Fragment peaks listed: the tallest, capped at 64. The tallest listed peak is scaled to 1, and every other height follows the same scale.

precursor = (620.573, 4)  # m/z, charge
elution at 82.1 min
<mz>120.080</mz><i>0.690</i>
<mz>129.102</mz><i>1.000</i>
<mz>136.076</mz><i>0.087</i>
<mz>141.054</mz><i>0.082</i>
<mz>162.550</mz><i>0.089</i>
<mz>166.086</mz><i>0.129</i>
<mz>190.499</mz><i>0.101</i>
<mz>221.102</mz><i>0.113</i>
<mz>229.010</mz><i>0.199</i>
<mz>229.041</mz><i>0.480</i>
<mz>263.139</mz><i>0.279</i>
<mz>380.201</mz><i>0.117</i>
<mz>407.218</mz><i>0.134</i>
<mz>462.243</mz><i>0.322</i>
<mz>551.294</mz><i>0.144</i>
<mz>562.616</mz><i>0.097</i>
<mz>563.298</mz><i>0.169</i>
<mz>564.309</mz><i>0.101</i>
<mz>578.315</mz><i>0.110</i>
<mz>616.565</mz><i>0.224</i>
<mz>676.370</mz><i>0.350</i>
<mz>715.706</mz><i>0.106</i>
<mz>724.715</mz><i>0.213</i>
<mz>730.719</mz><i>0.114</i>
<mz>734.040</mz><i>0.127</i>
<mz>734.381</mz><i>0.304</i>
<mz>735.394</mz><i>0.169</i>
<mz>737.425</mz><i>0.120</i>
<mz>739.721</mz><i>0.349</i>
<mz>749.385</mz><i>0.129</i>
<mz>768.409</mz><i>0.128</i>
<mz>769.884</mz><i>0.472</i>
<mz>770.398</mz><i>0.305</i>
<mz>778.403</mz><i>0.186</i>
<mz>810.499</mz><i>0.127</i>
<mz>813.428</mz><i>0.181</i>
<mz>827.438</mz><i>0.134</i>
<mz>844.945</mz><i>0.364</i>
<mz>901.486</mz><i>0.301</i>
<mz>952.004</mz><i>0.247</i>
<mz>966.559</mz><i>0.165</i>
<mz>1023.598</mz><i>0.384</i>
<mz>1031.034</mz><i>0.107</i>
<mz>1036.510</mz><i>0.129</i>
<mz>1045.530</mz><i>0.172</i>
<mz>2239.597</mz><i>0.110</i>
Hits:
1. KEGDFTLSLRLYDQHIRGSPF: strong
Elemental formula: C112H171N31O33 | Monoisotopic mass: 2478.2656 Da | Explained intensity: 40% | Source protein: Tripartite motif-containing protein 2 (TRIM2, Q9C040) | Order not fixed by the main ion series: K1-F5, S8-D13, R17-S19
Peak identities: y1 166.086 | y2 263.139 | y5 563.298 | y6 676.370 | y7 813.428 | y7^2 407.218 | y14^2 844.945 | y15^2 901.486 | y16^2 952.004 | b13^2 769.884 | b19^3 739.721 | y8-H2O^2 462.243 | immonium F 120.080 | immonium Y 136.076

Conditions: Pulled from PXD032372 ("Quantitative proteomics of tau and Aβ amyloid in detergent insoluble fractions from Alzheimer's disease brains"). Sample origin: Homo sapiens. Sample conditions: material: frontal cortex; clinical group: Alzheimer's disease. Digestion of the proteins employed Lys-N. Mass spectrometer Orbitrap Eclipse, fragmentation HCD.